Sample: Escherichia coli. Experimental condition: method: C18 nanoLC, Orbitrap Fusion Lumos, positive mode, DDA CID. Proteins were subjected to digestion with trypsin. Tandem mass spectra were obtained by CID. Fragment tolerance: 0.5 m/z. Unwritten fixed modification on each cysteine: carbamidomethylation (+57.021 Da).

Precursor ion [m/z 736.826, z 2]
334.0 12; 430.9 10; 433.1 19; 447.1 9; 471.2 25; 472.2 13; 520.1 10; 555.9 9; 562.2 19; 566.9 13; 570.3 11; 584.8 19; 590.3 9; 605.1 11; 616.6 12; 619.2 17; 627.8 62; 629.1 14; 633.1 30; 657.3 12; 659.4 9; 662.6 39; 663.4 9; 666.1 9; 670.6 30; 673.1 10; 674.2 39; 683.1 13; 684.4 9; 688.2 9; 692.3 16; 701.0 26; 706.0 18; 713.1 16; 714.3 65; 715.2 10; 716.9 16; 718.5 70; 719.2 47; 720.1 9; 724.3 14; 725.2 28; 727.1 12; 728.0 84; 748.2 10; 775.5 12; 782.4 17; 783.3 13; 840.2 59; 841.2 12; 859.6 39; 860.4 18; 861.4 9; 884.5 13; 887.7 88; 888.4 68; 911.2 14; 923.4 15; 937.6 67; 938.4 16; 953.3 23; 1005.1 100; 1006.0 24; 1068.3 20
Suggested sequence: AFWDIDYNSGER
Estimated probability: 99%
Modified residues: none; Theoretical neutral mass: 1471.6368 Da; Explained intensity: 23%; Source protein: Translocation and assembly module subunit TamA (tamA, P0ADE5); Location: 177-188; Taxon: Escherichia coli; Order not fixed by the main ion series: A1-F2, N8-R12
Peak assignments:
728.0 → precursor-H2O^2+
627.8 → y10^2+
840.2 → y7
633.1 → b5
725.2 → y6
953.3 → y8
1068.3 → y9
562.2 → y5
911.2 → b7
841.2 → y7 13C
748.2 → b6
520.1 → b4